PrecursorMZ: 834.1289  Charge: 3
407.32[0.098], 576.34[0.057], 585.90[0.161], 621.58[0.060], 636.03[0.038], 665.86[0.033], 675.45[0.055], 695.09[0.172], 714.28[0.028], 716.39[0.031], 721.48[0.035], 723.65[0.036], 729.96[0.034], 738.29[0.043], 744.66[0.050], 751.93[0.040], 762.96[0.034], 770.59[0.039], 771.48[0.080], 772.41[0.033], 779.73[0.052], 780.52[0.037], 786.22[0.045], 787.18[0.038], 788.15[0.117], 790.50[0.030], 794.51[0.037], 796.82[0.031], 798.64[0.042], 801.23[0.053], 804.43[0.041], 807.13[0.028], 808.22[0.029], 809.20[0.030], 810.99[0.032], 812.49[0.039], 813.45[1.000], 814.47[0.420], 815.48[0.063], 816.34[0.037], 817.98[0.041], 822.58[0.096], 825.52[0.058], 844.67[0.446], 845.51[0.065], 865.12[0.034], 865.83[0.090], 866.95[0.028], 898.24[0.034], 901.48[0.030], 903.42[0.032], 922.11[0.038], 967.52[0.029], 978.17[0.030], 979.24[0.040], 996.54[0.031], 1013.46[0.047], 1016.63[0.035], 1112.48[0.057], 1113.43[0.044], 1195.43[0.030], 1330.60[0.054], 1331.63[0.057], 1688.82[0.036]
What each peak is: 813.45 is y5 | 844.67 is b13^2 | 814.47 is y5 isotope | 695.09 is y8^2 | 585.90 is y6^2 | 407.32 is y5^2 | 865.83 is y11^2 | 771.48 is b7 | 1112.48 is b10 | 1330.60 is b12 | 801.23 is y10^2 | 744.66 is y9^2 | 1013.46 is b9 | 1113.43 is b10 isotope | 979.24 is y13^2 | 922.11 is y12^2 | 665.86 is b12^2 | 772.41 is b7 isotope | 716.39 is y4
Peptide call: DLEGENIEIVFAK(+229.16)PPDQK(+229.16) (high)
Chemical formula: C107[13C]8H184N24[15N]2O35
Monoisotopic mass: 2499.3626 Da
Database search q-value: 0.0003
Residues whose order the peaks leave open: D1-E5, F11-A12, P15-K18

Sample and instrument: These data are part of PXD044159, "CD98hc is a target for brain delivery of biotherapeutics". Sample from Homo sapiens. Peptides were produced with trypsin as the protease. MS instrument: Orbitrap Fusion | fragmentation: CID. The fragment scans are low resolution (about ±0.5 m/z).